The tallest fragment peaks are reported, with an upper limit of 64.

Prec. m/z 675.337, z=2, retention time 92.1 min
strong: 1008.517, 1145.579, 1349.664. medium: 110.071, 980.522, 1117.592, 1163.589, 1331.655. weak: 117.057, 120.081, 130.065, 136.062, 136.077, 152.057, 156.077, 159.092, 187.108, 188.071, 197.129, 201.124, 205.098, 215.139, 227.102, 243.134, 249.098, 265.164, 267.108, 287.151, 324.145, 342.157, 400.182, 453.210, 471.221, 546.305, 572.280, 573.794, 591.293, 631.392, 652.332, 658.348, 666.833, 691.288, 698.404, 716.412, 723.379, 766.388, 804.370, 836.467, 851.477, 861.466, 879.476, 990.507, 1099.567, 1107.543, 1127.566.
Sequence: EIFRLGYEHW (moderate, 75%); or EIFRIGYEHW (very weak, 25%)
Mass alone cannot separate the I and L versions.
Measured neutral mass: 1348.659 Da
Assignments, assuming the first:
precursor 1349.664
b_8 1008.517
b_9 1145.579
H immonium 110.071
a_8 980.522
y_2 342.157
b_7 879.476
a_2 215.139
W immonium 159.092
b_9-H2O 1127.566
y_8 1107.543
F immonium 120.081
a_7 851.477
b_8-H2O 990.507
b_6 716.412
y_1 205.098
Y immonium 136.077
b_7-H2O 861.466
b_2 243.134
y_2-H2O 324.145
b_4 546.305
int. EH 267.108
int. EH-H2O 249.098
y_6 804.370
b_6-H2O 698.404
y_5 691.288

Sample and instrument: The sample analysed here came from Homo sapiens. Conditions of this sample: material: primary tumor tissue (large intestine); clinical group: colorectal adenocarcinoma; extract: HLA class I peptides (W6/32 immunoprecipitation). These peptides were analyzed without prior protease digestion. Instrument for these spectra: Orbitrap Ascend.